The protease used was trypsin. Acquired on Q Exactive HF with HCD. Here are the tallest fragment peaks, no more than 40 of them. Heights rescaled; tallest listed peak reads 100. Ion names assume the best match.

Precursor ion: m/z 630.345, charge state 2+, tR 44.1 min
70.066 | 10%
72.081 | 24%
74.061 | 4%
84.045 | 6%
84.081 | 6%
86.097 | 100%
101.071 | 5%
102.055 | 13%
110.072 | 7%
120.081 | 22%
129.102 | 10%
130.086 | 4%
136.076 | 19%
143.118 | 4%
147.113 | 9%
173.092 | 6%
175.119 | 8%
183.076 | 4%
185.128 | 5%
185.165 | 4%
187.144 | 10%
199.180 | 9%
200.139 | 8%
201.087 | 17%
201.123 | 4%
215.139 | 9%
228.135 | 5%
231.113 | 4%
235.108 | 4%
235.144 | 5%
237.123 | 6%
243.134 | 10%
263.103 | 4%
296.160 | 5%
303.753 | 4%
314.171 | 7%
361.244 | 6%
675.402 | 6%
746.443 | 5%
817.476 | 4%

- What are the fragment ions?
  147.11 y1; 361.24 y3; 675.40 y7; 746.44 y8; 817.48 y9; 201.09 b2; 314.17 b3; 129.10 y1-H2O; 130.09 y1-NH3; 183.08 b2-H2O; 296.16 b3-H2O; 102.06 a1; 173.09 a2; 185.13 int AL; 187.14 int TL-CO; 201.12 int VT; 215.14 int TL; 243.13 int LE; 72.08 Imm-V; 74.06 Imm-T; 84.05 Imm-E-H2O; 84.08 Imm-K-NH3; 86.10 Imm-L/I

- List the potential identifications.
  EALEAAGASVTLK, probability 0.99